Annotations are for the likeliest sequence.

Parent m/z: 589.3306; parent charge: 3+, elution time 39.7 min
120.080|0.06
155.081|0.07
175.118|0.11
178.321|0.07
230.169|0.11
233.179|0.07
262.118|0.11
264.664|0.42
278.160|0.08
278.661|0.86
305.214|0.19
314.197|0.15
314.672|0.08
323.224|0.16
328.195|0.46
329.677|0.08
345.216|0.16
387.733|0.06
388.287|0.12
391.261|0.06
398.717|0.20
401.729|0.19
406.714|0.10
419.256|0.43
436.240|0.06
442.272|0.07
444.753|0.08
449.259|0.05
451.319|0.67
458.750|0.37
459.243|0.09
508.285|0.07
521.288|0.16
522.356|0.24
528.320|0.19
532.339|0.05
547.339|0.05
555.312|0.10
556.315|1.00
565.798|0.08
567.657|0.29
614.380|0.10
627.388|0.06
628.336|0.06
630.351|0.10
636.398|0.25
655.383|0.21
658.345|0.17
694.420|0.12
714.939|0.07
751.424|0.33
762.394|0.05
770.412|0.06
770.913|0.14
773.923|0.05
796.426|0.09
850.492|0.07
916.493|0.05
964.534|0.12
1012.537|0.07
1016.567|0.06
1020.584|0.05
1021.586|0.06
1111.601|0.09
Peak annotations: 120.080 is F immonium | 262.118 is int FN | 278.661 is b2 2+ | 305.214 is intact tag | 328.195 is b3 2+ | 391.261 is a1 | 401.729 is b4 2+ | 419.256 is b1 | 451.319 is y1 | 458.750 is b5 2+ | 508.285 is b6 2+ | 522.356 is y2 | 528.320 is a2 | 556.315 is b2 | 565.798 is b7 2+ | 627.388 is a3 | 636.398 is y3 | 655.383 is b3 | 751.424 is y4 | 850.492 is y5 | 916.493 is b5 | 964.534 is y6 | 1111.601 is y7
Suggested sequence: [TMTpro]-NHVFNVDNAK[TMTpro] - secure, 99%
Calculated mass: 1764.9768 Da | Error: -3.9 ppm | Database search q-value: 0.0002 | Taxon: Homo sapiens | Observed mass: 1764.970 Da | Residues the ladder does not order: none

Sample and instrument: In terms of species, the sample is from Homo sapiens. The study tests whether the multi-kinase inhibitor Regorafenib acts through DHODH inhibition in neuroblastoma. Proteomes of SK-N-BE(2)C cells treated with Regorafenib or DMSO were compared with DHODH shRNA knockdown and LacZ control cells, three biological replicates each. All samples were multiplexed in one TMTpro 18-plex set and fractionated. Experimental condition: strain: SK-N-BE(2)C; material: cells; medium: DMEM with 10% fetal bovine serum; mixed conditions: Regorafenib vs DMSO vehicle, DHODH shRNA knockdown vs LacZ control; fraction: fraction 7. Cleavage enzyme: trypsin. Acquisition: HCD on Orbitrap Fusion Lumos.